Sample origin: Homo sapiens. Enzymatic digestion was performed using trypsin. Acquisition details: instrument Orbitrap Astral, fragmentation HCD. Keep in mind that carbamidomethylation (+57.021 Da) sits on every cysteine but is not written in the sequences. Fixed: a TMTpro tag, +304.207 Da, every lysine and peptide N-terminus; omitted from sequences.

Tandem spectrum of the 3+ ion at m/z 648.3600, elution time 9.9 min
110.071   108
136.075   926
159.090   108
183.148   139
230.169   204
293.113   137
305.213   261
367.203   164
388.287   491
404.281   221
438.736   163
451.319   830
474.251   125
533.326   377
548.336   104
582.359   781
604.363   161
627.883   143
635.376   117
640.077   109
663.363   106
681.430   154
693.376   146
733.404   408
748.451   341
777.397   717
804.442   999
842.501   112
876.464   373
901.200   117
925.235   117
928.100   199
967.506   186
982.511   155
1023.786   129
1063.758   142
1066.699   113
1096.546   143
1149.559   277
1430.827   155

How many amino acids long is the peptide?
12 residues long.

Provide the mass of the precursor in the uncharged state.
1942.058 Da, from (m/z − 1.00728) × 3.

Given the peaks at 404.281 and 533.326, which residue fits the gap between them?
The distance between the peaks is 129.045, which fits the residue mass of glutamate (E), 129.043.

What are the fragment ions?
451.32: y1+; 582.36: y2+; 681.43: y3+; 404.28: b1+; 533.33: b2+; 777.40: b4+; 876.46: b5+; 1149.56: b8+; 305.21: tag ion

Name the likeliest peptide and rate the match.
VEEDVASDLVMK
Estimated confidence: 0.99

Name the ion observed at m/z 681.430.
Ion: y3+. m/z: 681.430. Corresponds to the last 3 residues (VMK), charge 1+.

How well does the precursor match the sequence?
The calculated value is m/z 648.3599, and the resulting error is +0.2 ppm.

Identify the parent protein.
UDP-glucose:glycoprotein glucosyltransferase 1 (UGGT1, Q9NYU2), residues 938 to 949.